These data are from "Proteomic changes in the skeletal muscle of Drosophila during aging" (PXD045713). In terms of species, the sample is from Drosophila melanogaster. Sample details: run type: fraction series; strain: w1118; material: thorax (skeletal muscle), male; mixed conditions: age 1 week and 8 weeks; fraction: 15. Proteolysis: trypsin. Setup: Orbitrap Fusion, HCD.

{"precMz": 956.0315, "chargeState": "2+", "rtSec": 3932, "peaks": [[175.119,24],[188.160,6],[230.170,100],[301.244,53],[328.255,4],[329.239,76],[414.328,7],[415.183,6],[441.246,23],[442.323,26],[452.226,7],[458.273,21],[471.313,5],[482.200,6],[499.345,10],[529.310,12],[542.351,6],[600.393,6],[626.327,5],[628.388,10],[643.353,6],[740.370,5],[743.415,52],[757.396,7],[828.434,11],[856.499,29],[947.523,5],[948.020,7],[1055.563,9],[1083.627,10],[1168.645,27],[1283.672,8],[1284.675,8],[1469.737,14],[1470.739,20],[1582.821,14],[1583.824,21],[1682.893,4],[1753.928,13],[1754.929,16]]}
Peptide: (tmt)-VIGEDLVQANNAPSVR, probability 0.99
Modified residues: a TMT 6/10/11-plex tag on the N-terminus
Formula: C79[13C]4H140N23[15N]O27
Monoisotopic mass: 1910.0424 Da
Bonds covered: 12 of 15
From protein: Dipeptidase B, isoform A (Dip-B, Q9VFQ9)
Protein positions: 431-446
Taxon: Drosophila melanogaster
Observed mass: 1910.048 Da
Annotation: 175.119 is y1 | 230.170 is intact tag | 301.244 is a1 | 329.239 is b1 | 414.328 is a2 | 415.183 is int IGED | 441.246 is y4-NH3 | 442.323 is b2 | 458.273 is y4 | 499.345 is b3 | 529.310 is y5 | 600.393 is a4 | 626.327 is y6-NH3 | 628.388 is b4 | 643.353 is y6 | 740.370 is y7-NH3 | 743.415 is b5 | 757.396 is y7 | 828.434 is y8 | 856.499 is b6 | 947.523 is precursor-NH3++ | 948.020 is precursor-NH3++ 13C | 1055.563 is y10 | 1083.627 is b8 | 1168.645 is y11 | 1283.672 is y12 | 1284.675 is y12 13C | 1469.737 is y14 | 1470.739 is y14 13C | 1582.821 is y15 | 1583.824 is y15 13C